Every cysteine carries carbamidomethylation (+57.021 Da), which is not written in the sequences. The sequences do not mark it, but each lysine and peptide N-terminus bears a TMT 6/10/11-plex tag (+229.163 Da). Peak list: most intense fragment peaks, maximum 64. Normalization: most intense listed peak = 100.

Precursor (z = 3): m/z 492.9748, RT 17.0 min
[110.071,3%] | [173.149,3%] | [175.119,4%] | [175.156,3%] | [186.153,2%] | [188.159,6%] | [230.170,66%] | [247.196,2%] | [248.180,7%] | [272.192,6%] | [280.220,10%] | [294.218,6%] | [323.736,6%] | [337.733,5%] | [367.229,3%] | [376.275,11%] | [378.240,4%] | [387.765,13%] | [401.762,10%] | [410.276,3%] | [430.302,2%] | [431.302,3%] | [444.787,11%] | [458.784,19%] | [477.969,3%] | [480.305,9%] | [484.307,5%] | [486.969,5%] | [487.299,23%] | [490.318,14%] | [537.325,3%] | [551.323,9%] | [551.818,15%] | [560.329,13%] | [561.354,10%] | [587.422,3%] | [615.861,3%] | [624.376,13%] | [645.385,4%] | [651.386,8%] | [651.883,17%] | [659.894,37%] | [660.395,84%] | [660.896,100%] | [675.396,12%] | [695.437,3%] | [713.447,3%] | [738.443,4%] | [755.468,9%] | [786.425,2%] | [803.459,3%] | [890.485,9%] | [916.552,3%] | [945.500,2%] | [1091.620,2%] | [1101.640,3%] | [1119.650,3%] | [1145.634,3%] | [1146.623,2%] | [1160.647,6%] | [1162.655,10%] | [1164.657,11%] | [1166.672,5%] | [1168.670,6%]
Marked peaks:
376.275,y1 +K
490.318,y2 +N
561.354,y3 +A
675.396,y4 +N
803.459,y5 +Q
890.485,y6 +S
587.422,b1 +K
294.218,b1^2+
337.733,b2^2+ +S
401.762,b3^2+ +Q
916.552,b4 +N
458.784,b4^2+
1101.640,b6 +AN
551.323,b6^2+
786.425,y5-NH3
486.969,prec-H2O^3+
487.299,prec-NH3^3+
230.170,whole tag
Candidates, best first:
1. KSQNANK	secure
Mods: only the fixed ones; Calculated monoisotopic mass: 1475.9029 Da; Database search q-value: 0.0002; Source protein: Thioredoxin-related transmembrane protein 4 (Tmx4, Q8C0L0)

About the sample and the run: The study's record names Homo sapiens and Mus musculus. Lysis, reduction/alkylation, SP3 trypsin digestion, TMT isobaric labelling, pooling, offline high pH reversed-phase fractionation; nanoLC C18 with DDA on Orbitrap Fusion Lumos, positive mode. Conditions of this sample: method: TMT isobaric labelling, high pH reversed-phase fractionation, nanoLC-MS/MS DDA; fraction: fraction 3. The sample was digested using trypsin. Peptides were fragmented with HCD.